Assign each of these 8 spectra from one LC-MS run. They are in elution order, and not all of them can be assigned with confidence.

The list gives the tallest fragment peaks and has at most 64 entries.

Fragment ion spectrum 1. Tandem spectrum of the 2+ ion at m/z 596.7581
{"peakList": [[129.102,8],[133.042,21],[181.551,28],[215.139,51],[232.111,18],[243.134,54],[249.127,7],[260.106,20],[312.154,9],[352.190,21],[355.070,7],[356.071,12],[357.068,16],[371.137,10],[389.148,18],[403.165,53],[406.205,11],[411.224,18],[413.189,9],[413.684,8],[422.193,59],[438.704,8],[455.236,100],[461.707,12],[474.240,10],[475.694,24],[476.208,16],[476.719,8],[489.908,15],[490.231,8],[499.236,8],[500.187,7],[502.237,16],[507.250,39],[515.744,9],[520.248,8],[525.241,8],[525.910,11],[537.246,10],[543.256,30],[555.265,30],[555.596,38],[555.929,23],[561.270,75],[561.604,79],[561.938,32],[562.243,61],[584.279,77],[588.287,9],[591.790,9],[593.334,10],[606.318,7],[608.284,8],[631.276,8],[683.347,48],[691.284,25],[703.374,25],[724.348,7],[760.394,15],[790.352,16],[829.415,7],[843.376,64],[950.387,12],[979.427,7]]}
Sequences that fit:
1. LEC[+57.0215]VEP[+15.9949]NC[+57.0215]R - weak
Neutral mass: 1191.502 Da
Interpreted peaks: 562.243 y4, 691.284 y5, 790.352 y6, 950.387 y7, 475.694 y7^2, 243.134 b2, 403.165 b3, 502.237 b4, 631.276 b5, 215.139 a2, 474.240 a4, 371.137 internal EC[+57.0215]V-H2O, 389.148 internal EC[+57.0215]V, 133.042 imm C(cam)

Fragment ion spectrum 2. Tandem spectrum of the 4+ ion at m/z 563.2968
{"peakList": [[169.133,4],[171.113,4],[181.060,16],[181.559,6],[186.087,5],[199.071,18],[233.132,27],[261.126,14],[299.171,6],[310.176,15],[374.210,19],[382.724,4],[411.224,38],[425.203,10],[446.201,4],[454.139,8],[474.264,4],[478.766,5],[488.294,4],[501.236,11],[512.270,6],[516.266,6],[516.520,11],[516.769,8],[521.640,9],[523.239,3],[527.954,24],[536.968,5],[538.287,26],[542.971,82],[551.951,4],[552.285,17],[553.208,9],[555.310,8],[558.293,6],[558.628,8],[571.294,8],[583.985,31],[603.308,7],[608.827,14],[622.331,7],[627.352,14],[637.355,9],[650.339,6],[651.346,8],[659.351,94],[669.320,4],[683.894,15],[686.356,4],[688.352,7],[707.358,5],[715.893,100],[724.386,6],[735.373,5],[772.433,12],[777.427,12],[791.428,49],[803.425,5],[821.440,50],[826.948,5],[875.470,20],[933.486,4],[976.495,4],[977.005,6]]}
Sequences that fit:
1. LGQSDPAPLQHQVDIYQK[+57.0215]R - moderate
Neutral mass: 2249.158 Da
Interpreted peaks: 488.294 y3, 382.724 y5^2, 622.331 y9^2, 791.428 y12^2, 527.954 y12^3, 826.948 y13^2, 875.470 y14^2, 583.985 y14^3, 976.495 y16^2, 171.113 b2, 299.171 b3, 501.236 b5, 669.320 b7, 686.356 b13^2, 374.210 y5-NH3^2, 977.005 y16^2+i

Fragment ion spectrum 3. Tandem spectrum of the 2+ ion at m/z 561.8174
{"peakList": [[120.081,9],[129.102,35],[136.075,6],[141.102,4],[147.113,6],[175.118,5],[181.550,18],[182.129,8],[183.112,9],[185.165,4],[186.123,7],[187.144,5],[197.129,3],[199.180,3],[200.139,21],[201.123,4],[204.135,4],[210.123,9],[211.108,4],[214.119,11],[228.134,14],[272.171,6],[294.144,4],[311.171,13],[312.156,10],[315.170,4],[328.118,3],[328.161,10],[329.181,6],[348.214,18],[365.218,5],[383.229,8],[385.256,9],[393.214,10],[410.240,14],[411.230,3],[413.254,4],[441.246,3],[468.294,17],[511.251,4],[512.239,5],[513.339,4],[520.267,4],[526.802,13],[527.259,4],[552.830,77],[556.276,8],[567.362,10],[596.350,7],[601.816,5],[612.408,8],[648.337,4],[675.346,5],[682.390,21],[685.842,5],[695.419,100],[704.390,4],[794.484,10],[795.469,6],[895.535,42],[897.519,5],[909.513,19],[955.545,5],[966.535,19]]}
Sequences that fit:
1. [+57.0215]-VGGGIDVPVPR - moderate
Neutral mass: 1121.620 Da
Interpreted peaks: 175.118 y1, 272.171 y2, 468.294 y4, 567.362 y5, 682.390 y6, 795.469 y7, 909.513 y9, 966.535 y10, 214.119 b2, 328.161 b4, 441.246 b5, 556.276 b6, 129.102 a1, 186.123 a2, 413.254 a5, 228.134 internal GGI, 312.156 internal DVP

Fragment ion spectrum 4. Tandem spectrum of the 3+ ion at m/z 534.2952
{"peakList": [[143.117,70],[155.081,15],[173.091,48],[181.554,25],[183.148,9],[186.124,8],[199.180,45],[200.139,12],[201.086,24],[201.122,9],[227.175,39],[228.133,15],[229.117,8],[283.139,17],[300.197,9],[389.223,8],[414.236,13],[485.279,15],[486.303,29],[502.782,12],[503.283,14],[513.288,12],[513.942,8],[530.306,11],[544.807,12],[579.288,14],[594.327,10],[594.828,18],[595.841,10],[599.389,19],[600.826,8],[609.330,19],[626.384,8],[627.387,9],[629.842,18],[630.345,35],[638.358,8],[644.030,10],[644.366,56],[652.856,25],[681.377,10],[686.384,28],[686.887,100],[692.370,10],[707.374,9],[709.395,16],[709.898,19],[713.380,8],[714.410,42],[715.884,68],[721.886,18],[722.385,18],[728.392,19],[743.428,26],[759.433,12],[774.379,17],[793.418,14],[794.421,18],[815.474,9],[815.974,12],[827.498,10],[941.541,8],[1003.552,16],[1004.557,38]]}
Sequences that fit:
1. [+57.0215]-LGGVEFNIDLPNKK - moderate
Neutral mass: 1599.864 Da
Interpreted peaks: 486.303 y4, 599.389 y5, 300.197 y5^2, 714.410 y6, 827.498 y7, 941.541 y8, 544.807 y9^2, 609.330 y10^2, 715.884 y13^2, 228.133 b2, 774.379 b7, 707.374 y13-NH3^2, 143.117 a1, 200.139 a2

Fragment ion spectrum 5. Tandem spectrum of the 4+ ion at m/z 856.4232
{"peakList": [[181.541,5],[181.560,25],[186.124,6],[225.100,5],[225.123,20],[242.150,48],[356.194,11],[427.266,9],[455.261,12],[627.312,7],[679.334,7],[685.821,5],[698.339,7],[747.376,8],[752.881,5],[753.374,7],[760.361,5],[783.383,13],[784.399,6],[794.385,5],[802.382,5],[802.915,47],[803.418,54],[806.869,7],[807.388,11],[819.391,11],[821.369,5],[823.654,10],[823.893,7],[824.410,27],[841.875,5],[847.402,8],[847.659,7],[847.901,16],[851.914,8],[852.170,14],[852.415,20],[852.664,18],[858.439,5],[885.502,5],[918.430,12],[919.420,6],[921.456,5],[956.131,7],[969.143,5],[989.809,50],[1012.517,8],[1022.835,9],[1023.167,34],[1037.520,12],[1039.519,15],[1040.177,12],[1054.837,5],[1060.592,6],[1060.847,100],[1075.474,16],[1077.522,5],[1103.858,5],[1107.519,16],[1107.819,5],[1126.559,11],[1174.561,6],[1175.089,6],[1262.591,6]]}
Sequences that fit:
1. LQNVTISQLFKPEDKPEQEEM[+15.9949]EIETSQSK picked at isotope +1 - moderate
Neutral mass: 3421.664 Da (M+1 peak)
Interpreted peaks: 225.123 y4^2, 679.334 y6, 921.456 y8, 1075.474 y18^2, 918.430 y23^3, 956.131 y24^3, 989.809 y25^3, 1022.835 y26^3, 1060.847 y27^3, 242.150 b2, 356.194 b3, 455.261 b4, 427.266 a4, 851.914 precursor-NH3^4, 852.170 precursor-NH3^4+i, 852.415 precursor-NH3^4+2i, 852.664 precursor-NH3^4+3i, 1023.167 y26^3+i

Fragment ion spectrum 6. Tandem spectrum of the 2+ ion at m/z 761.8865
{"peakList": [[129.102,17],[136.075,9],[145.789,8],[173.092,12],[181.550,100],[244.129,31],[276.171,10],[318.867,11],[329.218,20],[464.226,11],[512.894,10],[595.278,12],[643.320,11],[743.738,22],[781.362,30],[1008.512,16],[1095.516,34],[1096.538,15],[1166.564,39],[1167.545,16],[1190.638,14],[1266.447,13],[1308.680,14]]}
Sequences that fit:
1. TAAIASNIWAAYDR - strong
Error: +0.6 ppm | Explained intensity: 35% | Source protein: Ragulator complex protein LAMTOR2 (Lamtor2, Q9JHS3) | Neutral mass: 1521.758 Da | Termini: one end was not made by the enzyme | Residues the ladder does not order: T1-A2, S6-I8, A10-R14
Interpreted peaks: 595.278 y5, 781.362 y6, 1095.516 y9, 1166.564 y10, 173.092 b2, 244.129 b3, 136.075 imm Y

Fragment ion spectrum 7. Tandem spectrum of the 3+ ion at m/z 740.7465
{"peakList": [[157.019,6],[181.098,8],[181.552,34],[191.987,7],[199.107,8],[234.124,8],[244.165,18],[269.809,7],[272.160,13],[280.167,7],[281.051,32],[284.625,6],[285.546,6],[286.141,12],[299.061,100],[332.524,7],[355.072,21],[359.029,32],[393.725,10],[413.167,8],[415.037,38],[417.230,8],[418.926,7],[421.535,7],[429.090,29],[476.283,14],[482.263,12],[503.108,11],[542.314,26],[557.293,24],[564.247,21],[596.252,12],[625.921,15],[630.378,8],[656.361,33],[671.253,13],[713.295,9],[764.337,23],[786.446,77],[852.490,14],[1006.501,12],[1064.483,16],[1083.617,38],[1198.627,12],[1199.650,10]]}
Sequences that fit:
1. [+57.0215]-TLLGDVPVVADPTVPNVTVTR - very weak
Neutral mass: 2219.218 Da
Interpreted peaks: 476.283 y4, 786.446 y7, 393.725 y7^2, 1083.617 y10, 542.314 y10^2, 272.160 b2, 557.293 b5, 656.361 b6, 852.490 b8, 244.165 a2, 286.141 internal LGD, 482.263 internal PVVAD

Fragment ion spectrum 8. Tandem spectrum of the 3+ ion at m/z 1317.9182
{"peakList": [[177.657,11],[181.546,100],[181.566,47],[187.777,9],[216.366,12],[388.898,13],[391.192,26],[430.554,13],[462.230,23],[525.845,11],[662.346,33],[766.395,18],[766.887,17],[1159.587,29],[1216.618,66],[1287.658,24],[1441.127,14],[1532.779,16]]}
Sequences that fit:
1. SVYLQEFQDKGDAEDGDEYDDPFAGPADTISLASER picked at isotope +1 - weak
Neutral mass: 3950.733 Da (M+1 peak)
Interpreted peaks: 391.192 y3, 462.230 y4, 662.346 y6, 1159.587 y11, 1216.618 y12, 1287.658 y13, 766.395 y15^2

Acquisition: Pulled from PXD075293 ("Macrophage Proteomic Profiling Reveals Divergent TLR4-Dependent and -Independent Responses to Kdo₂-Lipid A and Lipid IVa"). Source organism: Mus musculus. Conditions of this sample: strain: immortalized bone-marrow-derived macrophages (iBMDM); material: cells; genotype: wild type; treatment: Pam3CSK4 priming then transfected Kdo2-lipid A (double stimulation); time: 6 h priming then 24 h transfection. Proteins were subjected to digestion with trypsin. Spectra were recorded on LTQ Orbitrap Elite using HCD fragmentation.